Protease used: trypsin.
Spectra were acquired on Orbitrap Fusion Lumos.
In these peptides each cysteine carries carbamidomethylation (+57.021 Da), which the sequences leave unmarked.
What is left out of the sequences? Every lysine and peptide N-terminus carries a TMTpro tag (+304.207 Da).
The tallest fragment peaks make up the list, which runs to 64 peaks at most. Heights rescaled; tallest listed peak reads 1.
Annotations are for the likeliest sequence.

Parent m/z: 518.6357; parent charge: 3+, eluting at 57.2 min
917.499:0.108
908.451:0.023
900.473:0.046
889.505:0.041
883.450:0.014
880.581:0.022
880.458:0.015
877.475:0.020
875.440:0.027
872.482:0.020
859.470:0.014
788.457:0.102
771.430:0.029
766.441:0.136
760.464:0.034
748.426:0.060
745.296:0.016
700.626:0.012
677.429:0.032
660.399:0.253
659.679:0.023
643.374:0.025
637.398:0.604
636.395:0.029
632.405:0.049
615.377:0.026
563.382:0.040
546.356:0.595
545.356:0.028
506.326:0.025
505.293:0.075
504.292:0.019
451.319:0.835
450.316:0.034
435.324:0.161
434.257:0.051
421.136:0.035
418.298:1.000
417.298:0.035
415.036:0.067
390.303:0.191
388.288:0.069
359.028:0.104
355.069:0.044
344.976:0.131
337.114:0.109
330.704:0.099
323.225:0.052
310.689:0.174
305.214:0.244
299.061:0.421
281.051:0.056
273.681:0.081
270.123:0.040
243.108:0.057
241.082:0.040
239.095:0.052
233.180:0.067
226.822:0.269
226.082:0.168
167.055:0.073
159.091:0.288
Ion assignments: y1 451.32, y2 637.40, y3 766.44, b1 418.30, b2 546.36, b3 660.40, b4 788.46, b5 917.50, y2-NH3^2 310.69, y3-H2O 748.43, y4-NH3 877.48, b3-NH3 643.37, b4-NH3 771.43, b5-NH3 900.47, a1 390.30, a3 632.41, a4 760.46, a5 889.51, int(QN) 243.11, imm(W) 159.09, cleaved tag 305.21
Likeliest peptide: LQNQEWK - 0.99
Chemical formula: C58[13C]14H114N14[15N]4O19
Precursor error: -0.4 ppm
Intensity explained: 64%
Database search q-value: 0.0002
Observed mass: 1552.885 Da